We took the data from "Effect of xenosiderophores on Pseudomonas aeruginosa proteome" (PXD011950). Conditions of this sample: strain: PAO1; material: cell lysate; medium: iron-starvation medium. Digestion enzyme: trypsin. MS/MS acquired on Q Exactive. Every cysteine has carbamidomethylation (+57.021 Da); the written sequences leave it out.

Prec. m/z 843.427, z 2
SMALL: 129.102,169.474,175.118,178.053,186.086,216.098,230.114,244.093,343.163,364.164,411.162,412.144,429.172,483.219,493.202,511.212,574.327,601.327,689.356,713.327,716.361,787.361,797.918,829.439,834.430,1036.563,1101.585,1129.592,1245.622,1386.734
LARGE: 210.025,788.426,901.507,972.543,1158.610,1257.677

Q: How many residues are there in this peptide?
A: 17 residues long.

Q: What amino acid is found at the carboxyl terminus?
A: R (arginine).

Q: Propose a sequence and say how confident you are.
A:
#1 GGANEVGEAIVDSQALR | 99%

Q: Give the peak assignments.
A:
y11	1158.61
y12	1257.68
y9	972.54
y8	901.51
y7	788.43
y6	689.36
y5	574.33
b5	429.17
y10	1101.59
b5-NH3	412.14
y1	175.12
int(NE)	244.09
b3	186.09
b5-H2O	411.16
b6-NH3	511.21
int(SQ)	216.10
int(NEV)	343.16